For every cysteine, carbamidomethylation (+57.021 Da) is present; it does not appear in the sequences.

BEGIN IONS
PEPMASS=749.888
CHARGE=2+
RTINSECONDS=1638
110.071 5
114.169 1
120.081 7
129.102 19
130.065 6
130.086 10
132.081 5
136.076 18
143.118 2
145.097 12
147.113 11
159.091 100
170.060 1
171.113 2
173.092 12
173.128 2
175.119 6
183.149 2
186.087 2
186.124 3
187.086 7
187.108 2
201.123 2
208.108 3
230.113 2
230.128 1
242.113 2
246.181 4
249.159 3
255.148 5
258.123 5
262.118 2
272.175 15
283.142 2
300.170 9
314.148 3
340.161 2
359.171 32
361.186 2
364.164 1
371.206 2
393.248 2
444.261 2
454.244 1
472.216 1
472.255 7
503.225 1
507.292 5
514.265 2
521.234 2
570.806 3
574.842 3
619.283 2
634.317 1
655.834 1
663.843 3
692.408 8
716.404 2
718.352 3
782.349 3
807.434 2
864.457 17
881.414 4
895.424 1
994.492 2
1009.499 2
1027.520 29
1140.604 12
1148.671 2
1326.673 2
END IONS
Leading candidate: TAWLYGDGKNFVK (confidence 0.99)
Monoisotopic mass: 1497.7616 Da
Intensity explained: 79%
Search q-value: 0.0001
Protein: dTDP-4-dehydrorhamnose reductase (rfbD, C7G9K2)
Protein positions: 156-168
Species: Roseburia intestinalis
Residues whose order the peaks leave open: T1-A2, G8-K9
Peak annotations:
ion	m/z
immonium F	120.08
y(1)-H2O	129.10
y(1)-NH3	130.09
immonium Y	136.08
a(2)	145.10
y(1)	147.11
immonium W	159.09
b(2)	173.09
int. GK	186.12
int. AW-CO	230.13
y(2)	246.18
int. AW	258.12
int. NF	262.12
int. WL-CO	272.18
int. WL	300.17
b(3)	359.17
int. NFV	361.19
int. AWL	371.21
y(3)	393.25
a(4)	444.26
b(4)-H2O	454.24
b(4)	472.26
y(4)	507.29
y(9)^2+	514.27
y(10)^2+	570.81
y(11)^2+	663.84
y(6)	692.41
y(7)	807.43
y(8)	864.46
y(9)-H2O	1009.50
y(9)	1027.52
y(10)	1140.60
y(11)	1326.67

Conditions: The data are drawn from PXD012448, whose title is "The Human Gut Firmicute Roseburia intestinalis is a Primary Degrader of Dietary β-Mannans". The sample is from Roseburia intestinalis L1-82. Experimental condition: strain: L1-82; genome: PRJNA30005; medium: YCFA with 0.5% glucose; time: mid-exponential phase. Digestion enzyme: trypsin. Data were collected with HCD fragmentation on Q Exactive.